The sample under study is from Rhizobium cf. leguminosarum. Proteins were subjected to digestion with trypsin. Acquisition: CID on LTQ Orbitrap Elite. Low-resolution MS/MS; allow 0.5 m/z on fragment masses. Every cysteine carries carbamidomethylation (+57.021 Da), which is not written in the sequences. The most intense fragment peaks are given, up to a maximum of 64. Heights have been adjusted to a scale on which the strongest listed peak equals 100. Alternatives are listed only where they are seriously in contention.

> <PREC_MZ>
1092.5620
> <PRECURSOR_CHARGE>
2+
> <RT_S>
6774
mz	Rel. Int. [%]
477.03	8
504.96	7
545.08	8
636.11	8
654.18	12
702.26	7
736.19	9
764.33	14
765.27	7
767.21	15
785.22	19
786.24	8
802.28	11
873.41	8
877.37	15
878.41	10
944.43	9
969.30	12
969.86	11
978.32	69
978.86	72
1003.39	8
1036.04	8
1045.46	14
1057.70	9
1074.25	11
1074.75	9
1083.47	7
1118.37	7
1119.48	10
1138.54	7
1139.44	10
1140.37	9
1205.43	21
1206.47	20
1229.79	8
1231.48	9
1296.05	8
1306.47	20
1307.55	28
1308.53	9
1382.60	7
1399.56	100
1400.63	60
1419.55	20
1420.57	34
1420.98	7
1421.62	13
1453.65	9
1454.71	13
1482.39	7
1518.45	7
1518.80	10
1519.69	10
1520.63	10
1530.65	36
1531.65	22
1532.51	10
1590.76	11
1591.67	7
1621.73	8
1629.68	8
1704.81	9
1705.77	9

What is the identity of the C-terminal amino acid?
R, that is, arginine.

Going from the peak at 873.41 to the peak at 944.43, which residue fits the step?
The separation is 71.02, consistent with alanine (A) at residue mass 71.04.

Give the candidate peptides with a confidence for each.
DLPAGTVMPAWTAAGSIALWR (very strong)

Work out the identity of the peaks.
545.08 = y4 | 636.11 = b7-H2O | 654.18 = b7 | 767.21 = b8-H2O | 785.22 = b8 | 786.24 = b8 isotope | 802.28 = y7 | 873.41 = y8 | 944.43 = y9 | 978.86 = y19^2+ | 1045.46 = y10 | 1083.47 = parent-H2O^2+ | 1139.44 = b11 | 1231.48 = y11 | 1399.56 = y13 | 1400.63 = y13 isotope | 1530.65 = y14 | 1531.65 = y14 isotope | 1621.73 = b17-H2O | 1629.68 = y15

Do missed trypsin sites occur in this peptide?
No, none.

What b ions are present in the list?
b7, b8 and b11.

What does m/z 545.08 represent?
The annotation at m/z 545.08 is y4, which stands for the last 4 residues (ALWR), charge 1+.

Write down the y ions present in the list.
y4, y7, y8, y9, y10, y11, y13, y14, y15 and y19.